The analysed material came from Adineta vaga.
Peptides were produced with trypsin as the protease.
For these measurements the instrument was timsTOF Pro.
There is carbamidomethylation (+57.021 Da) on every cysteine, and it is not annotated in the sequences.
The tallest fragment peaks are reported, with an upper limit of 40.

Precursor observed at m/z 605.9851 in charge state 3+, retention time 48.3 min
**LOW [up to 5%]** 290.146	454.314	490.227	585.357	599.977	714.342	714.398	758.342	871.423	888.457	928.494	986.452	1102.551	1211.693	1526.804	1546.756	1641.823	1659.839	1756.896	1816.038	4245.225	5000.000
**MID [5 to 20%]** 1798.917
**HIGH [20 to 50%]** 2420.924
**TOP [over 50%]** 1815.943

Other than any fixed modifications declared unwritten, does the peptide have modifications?
Negative.

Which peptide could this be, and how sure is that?
RIAIMEVDLERAEDR
Est. probability: 0.99

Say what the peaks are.
290.146: y(2); 454.314: b(4); 490.227: y(4); 585.357: b(5); 599.977: p-H2O+++; 714.398: b(6); 758.342: y(6)-NH3; 871.423: y(7)-NH3; 888.457: y(7); 928.494: b(8); 986.452: y(8)-NH3; 1102.551: y(9); 1526.804: b(13); 1546.756: y(13); 1641.823: b(14); 1659.839: y(14); 1815.943: p

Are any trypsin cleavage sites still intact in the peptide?
The missed-cleavage count is 2, with no cut after R1 and R11.

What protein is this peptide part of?
Tropomyosin (XAT740_LOCUS11219, A0A814E327, Adineta ricciae), residues 279 to 293 (shared; other genes: 10).